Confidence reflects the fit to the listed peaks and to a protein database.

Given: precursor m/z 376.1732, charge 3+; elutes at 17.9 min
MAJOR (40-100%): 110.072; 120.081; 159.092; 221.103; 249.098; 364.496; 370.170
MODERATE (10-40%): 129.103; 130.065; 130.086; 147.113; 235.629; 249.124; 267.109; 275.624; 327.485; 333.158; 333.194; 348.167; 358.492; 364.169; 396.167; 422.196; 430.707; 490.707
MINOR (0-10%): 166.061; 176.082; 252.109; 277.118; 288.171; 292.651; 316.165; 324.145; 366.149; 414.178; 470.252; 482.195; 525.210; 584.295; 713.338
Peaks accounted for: 110.072 [immonium H], 120.081 [immonium F], 129.103 [y1-H2O], 130.086 [y1-NH3], 147.113 [y1], 159.092 [immonium W], 235.629 [y3++], 249.098 [b2-H2O], 249.124 [int. FE-CO], 252.109 [int. NH], 267.109 [b2], 277.118 [int. FE], 292.651 [y4++], 316.165 [y2-NH3], 324.145 [int. HW], 333.158 [y7+++], 333.194 [y2], 348.167 [y5-H2O++], 370.170 [precursor-H2O+++], 396.167 [b3-H2O], 414.178 [b3], 422.196 [y6-NH3++], 430.707 [y6++], 470.252 [y3], 482.195 [b7-NH3++], 490.707 [b7++], 525.210 [b4-H2O], 584.295 [y4], 713.338 [y5]
Putative IDs:
#1 EHFENHWK, 0.99
Mods: none; Elemental formula: C52H67N15O14; Calculated mass: 1125.4992 Da; Precursor error: -1.3 ppm; Bond coverage: 7 of 7

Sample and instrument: Experimental condition: run type: standard. Spectra were acquired by HCD fragmentation. The peptides are synthetic standards.